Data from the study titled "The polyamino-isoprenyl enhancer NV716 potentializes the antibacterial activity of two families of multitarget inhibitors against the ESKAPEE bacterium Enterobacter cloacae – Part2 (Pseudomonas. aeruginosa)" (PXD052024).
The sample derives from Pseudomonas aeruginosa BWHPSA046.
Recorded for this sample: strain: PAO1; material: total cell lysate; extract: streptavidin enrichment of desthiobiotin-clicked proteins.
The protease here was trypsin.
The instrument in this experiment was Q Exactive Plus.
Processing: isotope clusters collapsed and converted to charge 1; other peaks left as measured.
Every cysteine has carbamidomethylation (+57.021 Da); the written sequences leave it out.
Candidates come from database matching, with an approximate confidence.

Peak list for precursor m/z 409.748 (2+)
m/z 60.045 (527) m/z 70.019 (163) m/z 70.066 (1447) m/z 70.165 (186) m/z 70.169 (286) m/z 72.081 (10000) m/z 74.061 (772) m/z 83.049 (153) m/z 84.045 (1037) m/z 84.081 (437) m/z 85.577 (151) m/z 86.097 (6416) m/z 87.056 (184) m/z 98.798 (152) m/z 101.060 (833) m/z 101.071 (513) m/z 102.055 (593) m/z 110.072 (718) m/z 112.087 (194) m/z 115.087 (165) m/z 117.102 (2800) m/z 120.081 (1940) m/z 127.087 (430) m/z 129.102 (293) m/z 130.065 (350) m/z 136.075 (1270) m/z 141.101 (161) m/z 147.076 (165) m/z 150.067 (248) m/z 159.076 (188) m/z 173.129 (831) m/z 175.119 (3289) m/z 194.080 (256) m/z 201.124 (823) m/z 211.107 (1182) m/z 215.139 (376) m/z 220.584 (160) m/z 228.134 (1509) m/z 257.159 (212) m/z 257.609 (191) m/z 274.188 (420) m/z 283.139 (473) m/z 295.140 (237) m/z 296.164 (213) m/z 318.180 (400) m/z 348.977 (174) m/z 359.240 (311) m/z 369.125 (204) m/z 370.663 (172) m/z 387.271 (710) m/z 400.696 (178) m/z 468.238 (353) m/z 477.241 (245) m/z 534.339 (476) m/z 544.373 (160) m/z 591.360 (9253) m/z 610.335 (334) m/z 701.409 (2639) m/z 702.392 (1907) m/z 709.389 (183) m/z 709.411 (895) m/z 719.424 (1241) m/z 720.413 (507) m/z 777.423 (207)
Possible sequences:
  VQGFLVR	secure, 99%
Monoisotopic mass: 817.4810 Da; Bond coverage: 6 of 6; Observed mass: 817.481 Da; Order not shown by the fragments: none
Peak annotations:
175.119: y1
274.188: y2
387.271: y3
534.339: y4
591.360: y5
719.424: y6
228.134: b2
702.392: y6-NH3
211.107: b2-NH3
257.159: a3
318.180: internal GFL
72.081: immonium V
84.045: immonium Q-NH3
86.097: immonium L/I
101.071: immonium Q
112.087: immonium R-NH3
120.081: immonium F